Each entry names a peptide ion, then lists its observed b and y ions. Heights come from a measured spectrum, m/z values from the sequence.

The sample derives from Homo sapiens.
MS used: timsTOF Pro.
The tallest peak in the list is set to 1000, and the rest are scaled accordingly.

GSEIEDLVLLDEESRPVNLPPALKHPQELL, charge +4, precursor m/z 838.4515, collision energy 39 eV
387.187	784 (b4)
516.230	450 (b5)
621.864	964 (y11²⁺)
631.257	514 (b6)
736.399	721 (y6)
744.341	351 (b7)
843.409	81 (b8)
843.415	1000 (b15²⁺)
864.494	703 (y7)
955.055	658 (y17²⁺)
956.494	225 (b9)
1048.615	748 (y9)
1055.039	667 (b19²⁺)
1084.097	874 (y19²⁺)
1141.611	478 (y20²⁺)
1145.668	279 (y10)
1242.720	351 (y11)

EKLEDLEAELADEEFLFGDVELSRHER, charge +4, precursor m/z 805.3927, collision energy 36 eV
500.271	259 (b4)
513.278	547 (y8²⁺)
585.798	735 (b10²⁺)
599.302	606 (y10²⁺)
672.836	776 (y11²⁺)
728.383	276 (b6)
729.378	553 (y12²⁺)
802.913	453 (y13²⁺)
807.873	1000 (b14²⁺)
857.425	435 (b7)
867.434	547 (y14²⁺)
928.462	218 (b8)
931.955	653 (y15²⁺)
937.949	276 (b16²⁺)
989.469	371 (y16²⁺)
1024.987	477 (y17²⁺)
1025.549	353 (y8)
1057.505	300 (b9)
1181.569	488 (y20²⁺)
1241.626	235 (b11)

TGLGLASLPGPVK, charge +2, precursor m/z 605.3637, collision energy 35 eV
343.234	758 (y3)
400.255	626 (y4)
497.308	747 (y5)
610.392	681 (y6)
697.424	780 (y7)
768.461	143 (y8)
881.545	747 (y9)
938.567	1000 (y10)
1051.651	670 (y11)